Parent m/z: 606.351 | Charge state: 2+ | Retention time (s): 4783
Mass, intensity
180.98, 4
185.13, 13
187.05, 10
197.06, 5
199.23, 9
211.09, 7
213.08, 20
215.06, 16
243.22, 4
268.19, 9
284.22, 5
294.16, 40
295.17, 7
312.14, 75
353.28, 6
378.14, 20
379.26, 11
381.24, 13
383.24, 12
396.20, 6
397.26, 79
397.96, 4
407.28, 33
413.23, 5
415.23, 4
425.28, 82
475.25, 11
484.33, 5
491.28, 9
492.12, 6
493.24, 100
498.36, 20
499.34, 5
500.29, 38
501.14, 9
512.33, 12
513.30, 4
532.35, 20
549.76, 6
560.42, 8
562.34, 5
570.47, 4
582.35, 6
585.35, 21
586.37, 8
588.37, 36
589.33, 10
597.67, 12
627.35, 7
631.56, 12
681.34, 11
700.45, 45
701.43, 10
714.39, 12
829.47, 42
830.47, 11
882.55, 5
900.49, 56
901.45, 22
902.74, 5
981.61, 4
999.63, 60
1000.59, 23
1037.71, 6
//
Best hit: LVVAEDSPLLR
Conf.: 0.99
Mods: none
Elemental formula: C54H94N14O17
Calculated monoisotopic mass: 1210.6921 Da
Intensity explained: 52%
Backbone bonds with an ion: 8 of 10
Species: Thermaerobacillus caldiproteolyticus
Neutral mass: 1210.687 Da
Order not fixed by the main ion series: P8-L10
Peak labels: a2+ (185.13) | b2+ (213.08) | a3+ (284.22) | b3-H2O+ (294.16) | b3+ (312.14) | b4+ (383.24) | y7++ (415.23) | a5+ (484.33) | y9-H2O++ (491.28) | y4+ (498.36) | y4+ isotope (499.34) | y9++ (500.29) | b5+ (512.33) | b5+ isotope (513.30) | y10++ (549.76) | y5+ (585.35) | y5+ isotope (586.37) | p-H2O++ (597.67) | b6+ (627.35) | y6+ (700.45) | y6+ isotope (701.43) | b7+ (714.39) | y7+ (829.47) | y7+ isotope (830.47) | y8-H2O+ (882.55) | y8+ (900.49) | y8+ isotope (901.45) | y9-H2O+ (981.61) | y9+ (999.63) | y9+ isotope (1000.59) | b10+ (1037.71)

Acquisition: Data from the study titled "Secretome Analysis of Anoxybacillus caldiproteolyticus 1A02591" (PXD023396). Taxonomy: Thermaerobacillus caldiproteolyticus. Proteolysis: trypsin. Instrument = LTQ Orbitrap Elite; fragmentation = CID. Fragments were measured at unit resolution, so match them within 0.5 m/z.